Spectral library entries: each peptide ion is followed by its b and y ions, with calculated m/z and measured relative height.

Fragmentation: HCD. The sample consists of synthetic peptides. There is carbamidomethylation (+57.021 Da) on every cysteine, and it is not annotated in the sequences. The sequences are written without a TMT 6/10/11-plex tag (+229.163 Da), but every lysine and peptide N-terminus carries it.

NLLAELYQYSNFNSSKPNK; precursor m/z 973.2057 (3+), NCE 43
344.2131 78 b1
376.2757 27 y1
457.2972 73 b2
472.8183 4 y4^2
490.3187 8 y2
516.3343 4 y5^2
559.8503 5 y6^2
570.3813 69 b3
587.3714 87 y3
616.8718 5 y7^2
641.4184 53 b4
690.4060 4 y8^2
747.4275 4 y9^2
770.4610 100 b5
790.9435 3 y10^2
872.4752 2 y11^2
883.5450 48 b6
944.6293 7 y4
1031.6614 4 y5
1046.6084 17 b7
1118.6934 5 y6
1174.6670 8 b8
1232.7363 5 y7
1379.8047 2 y8
1424.7623 2 b10

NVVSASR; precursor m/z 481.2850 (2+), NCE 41
175.1190 100 y1
262.1510 8 y2
344.2131 63 b1
420.2201 10 y4
443.2816 76 b2
519.2885 14 y5
542.3500 42 b3
618.3569 16 y6
629.3820 51 b4
700.4191 12 b5

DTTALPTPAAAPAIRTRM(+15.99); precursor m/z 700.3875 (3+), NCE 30
345.1971 31 b1
430.7422 6 y7^2
446.2448 6 b2
547.2925 12 b3
585.8242 19 y11^2
618.3297 69 b4
684.8745 31 y13^2
731.4137 100 b5
860.4771 6 y7
877.9827 6 y17^2
929.5141 25 b7

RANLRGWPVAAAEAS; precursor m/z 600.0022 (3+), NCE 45
106.0499 56 y1
177.0870 31 y2
386.2713 19 b1
420.7719 14 b5^2
449.2826 8 b6^2
542.3223 16 b7^2
571.3514 5 b3
590.8487 21 b8^2
640.3829 62 b9^2
675.9014 100 b10^2
711.4200 59 b11^2
746.9385 16 b12^2
811.4598 11 b13^2

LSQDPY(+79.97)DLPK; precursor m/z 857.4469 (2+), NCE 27
343.2543 19 b1
376.2757 9 y1
430.2863 8 b2
473.3285 41 y2
521.2646 2 y6^2
558.3448 12 b3
586.4125 47 y3
673.3718 100 b4
701.4395 1 y4
1041.5220 44 y6
1128.4812 19 b7
1156.5488 3 y7
1241.5653 7 b8
1371.6395 3 y9

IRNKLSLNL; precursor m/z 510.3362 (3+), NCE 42
132.1019 65 y1
246.1448 58 y2
250.1813 42 b2^2
307.2028 23 b3^2
343.2543 50 b1
485.8317 31 b4^2
542.3738 35 b5^2
585.8898 100 b6^2
593.8771 15 y8^2
613.3983 46 b3
642.4318 31 b7^2
699.4533 31 b8^2
1170.7723 4 b6

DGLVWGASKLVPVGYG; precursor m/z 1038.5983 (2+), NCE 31
296.1241 2 y3
345.1971 8 b1
402.2186 3 b2
492.2453 22 y5
515.3027 12 b3
591.3137 3 y6
614.3711 16 b4
686.9031 13 b9^2
743.4451 37 b10^2
792.9793 100 b11^2
800.4504 8 b5
841.5057 6 b12^2
891.0399 24 b13^2
919.5507 8 b14^2
928.5090 3 b7
1001.0823 8 b15^2
1276.7462 4 y11
1462.8256 4 y12
1485.8829 4 b10
1584.9514 9 b11

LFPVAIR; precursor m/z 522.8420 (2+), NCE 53
175.1190 71 y1
288.2030 6 y2
343.2543 78 b1
359.2401 7 y3
458.3085 3 y4
490.3227 100 b2
555.3613 11 y5
587.3754 8 b3
686.4438 10 b4
702.4297 4 y6
757.4810 1 b5

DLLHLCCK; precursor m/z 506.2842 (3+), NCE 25
268.6568 1 y2^2
345.1971 5 b1
348.6721 18 y3^2
354.7157 100 b4^2
376.2757 14 y1
405.2142 30 y4^2
411.2578 33 b5^2
458.2812 7 b2
473.7437 15 y5^2
491.2731 23 b6^2
536.3064 48 y2
571.3653 51 b3
586.8277 4 y7^2
696.3370 76 y3
708.4242 41 b4
809.4211 31 y4
821.5082 5 b5
946.4800 1 y5

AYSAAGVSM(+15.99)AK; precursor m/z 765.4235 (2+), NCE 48
301.2073 100 b1
376.2757 35 y1
447.3128 29 y2
464.2707 47 b2
551.3027 65 b3
594.3483 20 y3
622.3398 49 b4
693.3769 35 b5
750.3984 54 b6
849.4668 15 b7
908.5073 5 y7
936.4988 12 b8

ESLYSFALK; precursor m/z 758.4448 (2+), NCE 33
359.2128 55 b1
376.2757 100 y1
446.2448 41 b2
489.3598 51 y2
559.3289 60 b3
560.3969 39 y3
707.4653 32 y4
722.3922 55 b4
794.4974 56 y5
809.4243 35 b5
956.4927 20 b6
957.5607 43 y6
1027.5298 33 b7
1070.6448 11 y7
1140.6139 23 b8
1157.6768 29 y8